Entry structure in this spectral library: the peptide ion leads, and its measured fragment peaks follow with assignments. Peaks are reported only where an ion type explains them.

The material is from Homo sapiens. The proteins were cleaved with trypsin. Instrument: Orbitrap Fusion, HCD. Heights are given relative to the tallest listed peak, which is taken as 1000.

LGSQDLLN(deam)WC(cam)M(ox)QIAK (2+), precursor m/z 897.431
peak_mz: 129.102 | abundance: 45 | assignment: y1-18
peak_mz: 147.112 | abundance: 70 | assignment: y1
peak_mz: 171.112 | abundance: 65 | assignment: b2
peak_mz: 201.123 | abundance: 72 | assignment: y2-17
peak_mz: 216.097 | abundance: 43 | assignment: internal SQ
peak_mz: 218.149 | abundance: 230 | assignment: y2
peak_mz: 244.092 | abundance: 147 | assignment: internal QD
peak_mz: 273.118 | abundance: 55 | assignment: internal GSQ
peak_mz: 331.124 | abundance: 85 | assignment: internal SQD
peak_mz: 331.233 | abundance: 70 | assignment: y3
peak_mz: 342.202 | abundance: 58 | assignment: internal DLL
peak_mz: 357.176 | abundance: 69 | assignment: internal QDL
peak_mz: 368.191 | abundance: 79 | assignment: b4-18
peak_mz: 388.145 | abundance: 152 | assignment: internal GSQD
peak_mz: 436.132 | abundance: 67 | assignment: internal C(cam)M(ox)Q
peak_mz: 483.219 | abundance: 177 | assignment: b5-18
peak_mz: 501.230 | abundance: 311 | assignment: b5
peak_mz: 542.331 | abundance: 52 | assignment: y5-64
peak_mz: 586.319 | abundance: 63 | assignment: a6
peak_mz: 596.301 | abundance: 80 | assignment: b6-18
peak_mz: 606.330 | abundance: 82 | assignment: y5
peak_mz: 609.178 | abundance: 55 | assignment: internal N(deam)WC(cam)M(ox)
peak_mz: 614.312 | abundance: 154 | assignment: b6
peak_mz: 702.362 | abundance: 89 | assignment: y6-64
peak_mz: 766.359 | abundance: 212 | assignment: y6
peak_mz: 888.440 | abundance: 207 | assignment: y7-64
peak_mz: 952.437 | abundance: 348 | assignment: y7
peak_mz: 1003.467 | abundance: 696 | assignment: y8-64
peak_mz: 1067.464 | abundance: 1000 | assignment: y8
peak_mz: 1116.550 | abundance: 379 | assignment: y9-64
peak_mz: 1180.545 | abundance: 481 | assignment: y9
peak_mz: 1229.630 | abundance: 154 | assignment: y10-64
peak_mz: 1293.624 | abundance: 86 | assignment: y10
peak_mz: 1408.658 | abundance: 75 | assignment: y11
ID confidence: 99%

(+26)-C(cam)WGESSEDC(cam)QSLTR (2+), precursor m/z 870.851
peak_mz: 133.043 | abundance: 10 | assignment: Imm-C(cam)
peak_mz: 159.059 | abundance: 27 | assignment: a1
peak_mz: 159.092 | abundance: 21 | assignment: Imm-W
peak_mz: 175.119 | abundance: 69 | assignment: y1
peak_mz: 187.071 | abundance: 12 | assignment: internal GE
peak_mz: 276.166 | abundance: 58 | assignment: y2
peak_mz: 345.138 | abundance: 253 | assignment: a2
peak_mz: 373.132 | abundance: 239 | assignment: b2
peak_mz: 389.250 | abundance: 37 | assignment: y3
peak_mz: 430.154 | abundance: 179 | assignment: b3
peak_mz: 476.283 | abundance: 84 | assignment: y4
peak_mz: 531.204 | abundance: 37 | assignment: a4
peak_mz: 559.197 | abundance: 106 | assignment: b4
peak_mz: 604.342 | abundance: 39 | assignment: y5
peak_mz: 628.220 | abundance: 11 | assignment: b5-18
peak_mz: 646.229 | abundance: 22 | assignment: b5
peak_mz: 747.347 | abundance: 20 | assignment: y6-17
peak_mz: 764.372 | abundance: 275 | assignment: y6
peak_mz: 879.398 | abundance: 170 | assignment: y7
peak_mz: 1008.441 | abundance: 136 | assignment: y8
peak_mz: 1077.461 | abundance: 23 | assignment: y9-18
peak_mz: 1095.472 | abundance: 305 | assignment: y9
peak_mz: 1164.495 | abundance: 52 | assignment: y10-18
peak_mz: 1182.505 | abundance: 634 | assignment: y10
peak_mz: 1293.534 | abundance: 48 | assignment: y11-18
peak_mz: 1311.547 | abundance: 185 | assignment: y11
peak_mz: 1350.558 | abundance: 119 | assignment: y12-18
peak_mz: 1368.569 | abundance: 1000 | assignment: y12
peak_mz: 1554.640 | abundance: 29 | assignment: y13
ID confidence: 85%

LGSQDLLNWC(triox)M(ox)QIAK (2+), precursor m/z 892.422
peak_mz: 129.102 | abundance: 238 | assignment: y1-18
peak_mz: 130.086 | abundance: 159 | assignment: y1-17
peak_mz: 147.113 | abundance: 392 | assignment: y1
peak_mz: 171.113 | abundance: 118 | assignment: b2
peak_mz: 200.140 | abundance: 139 | assignment: y2-18
peak_mz: 201.123 | abundance: 61 | assignment: y2-17
peak_mz: 216.098 | abundance: 77 | assignment: internal SQ
peak_mz: 218.150 | abundance: 1000 | assignment: y2
peak_mz: 229.119 | abundance: 66 | assignment: internal DL
peak_mz: 244.093 | abundance: 85 | assignment: internal QD
peak_mz: 258.145 | abundance: 66 | assignment: b3
peak_mz: 331.124 | abundance: 197 | assignment: internal SQD
peak_mz: 331.234 | abundance: 532 | assignment: y3
peak_mz: 342.203 | abundance: 82 | assignment: internal DLL
peak_mz: 357.177 | abundance: 71 | assignment: internal QDL
peak_mz: 368.192 | abundance: 110 | assignment: b4-18
peak_mz: 386.204 | abundance: 65 | assignment: b4
peak_mz: 388.146 | abundance: 199 | assignment: internal GSQD
peak_mz: 389.185 | abundance: 61 | assignment: internal M(ox)QI
peak_mz: 427.095 | abundance: 194 | assignment: internal C(triox)M(ox)Q
peak_mz: 441.281 | abundance: 129 | assignment: y4-18
peak_mz: 442.266 | abundance: 262 | assignment: y4-17
peak_mz: 459.292 | abundance: 666 | assignment: y4
peak_mz: 473.237 | abundance: 71 | assignment: a5
peak_mz: 483.219 | abundance: 269 | assignment: b5-18
peak_mz: 501.230 | abundance: 302 | assignment: b5
peak_mz: 540.179 | abundance: 173 | assignment: internal C(triox)M(ox)QI
peak_mz: 542.329 | abundance: 191 | assignment: y5-64
peak_mz: 586.321 | abundance: 94 | assignment: a6
peak_mz: 596.303 | abundance: 190 | assignment: b6-18
peak_mz: 599.160 | abundance: 153 | assignment: internal NWC(triox)M(ox)
peak_mz: 606.327 | abundance: 606 | assignment: y5
peak_mz: 613.173 | abundance: 105 | assignment: internal WC(triox)M(ox)Q
peak_mz: 614.315 | abundance: 227 | assignment: b6
peak_mz: 693.325 | abundance: 92 | assignment: y6-64
peak_mz: 709.390 | abundance: 94 | assignment: b7-18
peak_mz: 727.401 | abundance: 90 | assignment: b7
peak_mz: 740.301 | abundance: 60 | assignment: y6-17
peak_mz: 757.321 | abundance: 317 | assignment: y6
peak_mz: 824.417 | abundance: 94 | assignment: b8-17
peak_mz: 841.443 | abundance: 140 | assignment: b8
peak_mz: 943.400 | abundance: 119 | assignment: y7
peak_mz: 1010.501 | abundance: 87 | assignment: b9-17
peak_mz: 1027.522 | abundance: 113 | assignment: b9
peak_mz: 1057.441 | abundance: 108 | assignment: y8
peak_mz: 1170.535 | abundance: 69 | assignment: y9
ID confidence: 90%